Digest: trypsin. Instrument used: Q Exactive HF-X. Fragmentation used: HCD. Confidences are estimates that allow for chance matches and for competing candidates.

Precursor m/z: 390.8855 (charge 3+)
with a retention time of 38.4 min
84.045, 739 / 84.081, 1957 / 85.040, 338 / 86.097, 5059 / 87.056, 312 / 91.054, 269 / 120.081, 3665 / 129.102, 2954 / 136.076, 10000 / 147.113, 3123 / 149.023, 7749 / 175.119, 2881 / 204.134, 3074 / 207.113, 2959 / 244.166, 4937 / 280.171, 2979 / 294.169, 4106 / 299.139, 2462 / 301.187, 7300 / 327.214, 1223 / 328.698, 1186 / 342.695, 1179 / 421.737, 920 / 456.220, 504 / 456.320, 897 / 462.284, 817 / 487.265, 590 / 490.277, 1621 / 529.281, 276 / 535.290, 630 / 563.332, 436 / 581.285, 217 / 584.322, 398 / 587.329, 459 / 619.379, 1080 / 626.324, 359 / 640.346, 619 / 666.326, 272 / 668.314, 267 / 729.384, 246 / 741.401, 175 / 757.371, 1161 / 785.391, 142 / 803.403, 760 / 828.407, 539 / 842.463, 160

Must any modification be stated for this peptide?
None to report.

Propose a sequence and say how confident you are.
LGRYPPWPGK (confidence 99%)

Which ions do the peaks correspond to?
136.076: imm(Y); 301.187: y_3; 86.097: imm(L/I); 294.169: b_5 2+; 147.113: y_1; 204.134: y_2; 129.102: y_1-H2O; 84.081: imm(K-NH3); 490.277: b_4; 327.214: b_3; 342.695: b_6 2+; 462.284: a_4; 487.265: y_4; 587.329: b_5; 584.322: y_5; 529.281: y_9 2+